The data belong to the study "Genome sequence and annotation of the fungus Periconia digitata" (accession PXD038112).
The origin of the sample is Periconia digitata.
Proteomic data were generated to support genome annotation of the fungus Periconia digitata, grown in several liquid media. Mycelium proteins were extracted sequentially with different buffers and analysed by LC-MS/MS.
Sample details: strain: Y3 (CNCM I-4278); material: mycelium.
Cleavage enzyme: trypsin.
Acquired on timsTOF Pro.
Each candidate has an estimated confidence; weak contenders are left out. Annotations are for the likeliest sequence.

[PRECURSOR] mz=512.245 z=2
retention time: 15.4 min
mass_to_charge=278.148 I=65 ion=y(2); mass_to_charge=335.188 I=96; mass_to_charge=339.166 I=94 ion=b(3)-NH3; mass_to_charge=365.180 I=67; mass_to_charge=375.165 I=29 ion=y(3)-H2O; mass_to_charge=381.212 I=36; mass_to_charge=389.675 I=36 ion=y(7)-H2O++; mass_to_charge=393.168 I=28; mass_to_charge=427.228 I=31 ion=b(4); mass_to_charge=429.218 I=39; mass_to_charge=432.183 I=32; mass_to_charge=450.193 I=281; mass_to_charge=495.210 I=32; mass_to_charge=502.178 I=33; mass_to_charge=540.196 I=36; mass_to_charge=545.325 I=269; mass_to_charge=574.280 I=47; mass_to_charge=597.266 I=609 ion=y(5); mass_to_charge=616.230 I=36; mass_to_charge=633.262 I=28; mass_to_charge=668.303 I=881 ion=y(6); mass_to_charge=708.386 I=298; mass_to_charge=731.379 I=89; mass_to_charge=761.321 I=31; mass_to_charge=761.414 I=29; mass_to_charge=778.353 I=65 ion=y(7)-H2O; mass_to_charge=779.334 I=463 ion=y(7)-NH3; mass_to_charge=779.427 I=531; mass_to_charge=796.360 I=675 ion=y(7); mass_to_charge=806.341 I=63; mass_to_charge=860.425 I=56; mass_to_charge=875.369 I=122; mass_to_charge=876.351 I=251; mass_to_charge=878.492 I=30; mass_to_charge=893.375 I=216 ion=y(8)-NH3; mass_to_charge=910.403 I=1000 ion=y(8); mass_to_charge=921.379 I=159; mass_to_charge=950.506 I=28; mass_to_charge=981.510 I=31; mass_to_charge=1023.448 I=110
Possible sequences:
#1 INQAFGDMK: very strong, 99%
Elemental formula: C44H70N12O14S
Organism: Periconia digitata
Measured neutral mass: 1022.475 Da
Residues whose order the peaks leave open: F5-D7, M8-K9